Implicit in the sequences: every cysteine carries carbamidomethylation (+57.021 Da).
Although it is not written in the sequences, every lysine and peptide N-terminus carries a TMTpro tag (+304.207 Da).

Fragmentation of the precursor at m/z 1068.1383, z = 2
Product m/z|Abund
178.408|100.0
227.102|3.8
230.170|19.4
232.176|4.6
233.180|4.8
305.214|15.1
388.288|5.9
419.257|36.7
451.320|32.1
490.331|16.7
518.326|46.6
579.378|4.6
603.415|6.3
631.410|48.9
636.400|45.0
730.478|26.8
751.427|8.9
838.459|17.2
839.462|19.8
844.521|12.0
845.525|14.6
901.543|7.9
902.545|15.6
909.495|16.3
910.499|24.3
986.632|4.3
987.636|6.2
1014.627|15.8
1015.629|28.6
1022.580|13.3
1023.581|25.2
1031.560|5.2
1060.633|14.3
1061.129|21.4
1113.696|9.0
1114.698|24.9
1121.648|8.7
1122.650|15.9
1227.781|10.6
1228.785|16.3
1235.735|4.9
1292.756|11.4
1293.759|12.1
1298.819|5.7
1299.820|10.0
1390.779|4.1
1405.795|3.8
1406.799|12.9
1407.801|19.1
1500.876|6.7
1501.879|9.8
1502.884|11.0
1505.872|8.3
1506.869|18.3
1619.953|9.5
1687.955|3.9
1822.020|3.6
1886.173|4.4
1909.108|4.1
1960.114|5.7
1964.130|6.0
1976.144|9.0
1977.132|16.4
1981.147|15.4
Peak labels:
* 451.320 = y1
* 579.378 = y2
* 636.400 = y3
* 751.427 = y4
* 838.459 = y5
* 909.495 = y6
* 1022.580 = y7
* 1121.648 = y8
* 1405.795 = y11
* 419.257 = b1
* 518.326 = b2
* 631.410 = b3
* 730.478 = b4
* 844.521 = b5
* 901.543 = b6
* 1014.627 = b7
* 1113.696 = b8
* 490.331 = a2
* 603.415 = a3
* 986.632 = a7
* 305.214 = cleaved tag
Assignment: NVIVNGLVLASDGQK [high]
Monoisotopic mass: 2134.2607 Da
Error: +0.6 ppm
Explained intensity: 40%
Bonds covered: 14 of 14
From protein: Isoleucine--tRNA ligase, cytoplasmic (IARS1, P41252)
Location: 586-600
Organism: Homo sapiens

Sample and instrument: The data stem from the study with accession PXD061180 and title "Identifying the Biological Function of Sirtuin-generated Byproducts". Taxon: Homo sapiens. The sample: strain: HCT116; material: cell lysate; extract: soluble fraction after 48-58 °C heat gradient; multiplexed treatments: water control, O-acetyl-ADP-ribose, ADP-ribose, nicotinamide, NAD, AMP (1 mM each). Peptides were generated by digestion with trypsin. Mass spectrometer Orbitrap Fusion Lumos, fragmentation HCD.